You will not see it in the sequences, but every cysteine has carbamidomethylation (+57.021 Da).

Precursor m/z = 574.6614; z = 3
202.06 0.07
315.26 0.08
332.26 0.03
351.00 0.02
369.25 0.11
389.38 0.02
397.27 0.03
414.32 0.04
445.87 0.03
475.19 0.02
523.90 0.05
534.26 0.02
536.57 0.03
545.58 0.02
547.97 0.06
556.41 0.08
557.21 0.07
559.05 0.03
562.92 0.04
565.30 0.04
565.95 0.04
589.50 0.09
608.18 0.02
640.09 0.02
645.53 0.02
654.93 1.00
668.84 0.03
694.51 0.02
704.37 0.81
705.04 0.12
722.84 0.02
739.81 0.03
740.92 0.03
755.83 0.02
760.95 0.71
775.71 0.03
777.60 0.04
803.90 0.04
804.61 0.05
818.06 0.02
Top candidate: SNLVMMGVLPLEFK(+8)K(+8) [secure, 99%]
Intensity explained: 73%
Protein: Aconitate hydratase A (acnA, P63433)
Position in protein: 813-827
Protein's organism: Staphylococcus aureus
Neutral mass: 1720.962 Da
Residues whose order the peaks leave open: S1-N2, G7-V8, P10-K15
Labelled peaks: {"y6": 777.60, "y7(2+)": 445.87, "y9(2+)": 523.90, "y10(2+)": 589.50, "y11(2+)": 654.93, "y12(2+)": 704.37, "y13(2+)": 760.95, "b2": 202.06, "b3": 315.26, "b4": 414.32, "b4-NH3": 397.27}

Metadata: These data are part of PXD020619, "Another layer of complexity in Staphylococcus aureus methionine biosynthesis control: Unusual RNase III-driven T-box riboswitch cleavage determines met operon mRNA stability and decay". Organism of origin: Staphylococcus aureus subsp. aureus str. Newman. Protein digestion was performed with trypsin. Acquired with CID fragmentation. Low-resolution MS/MS; allow 0.5 m/z on fragment masses.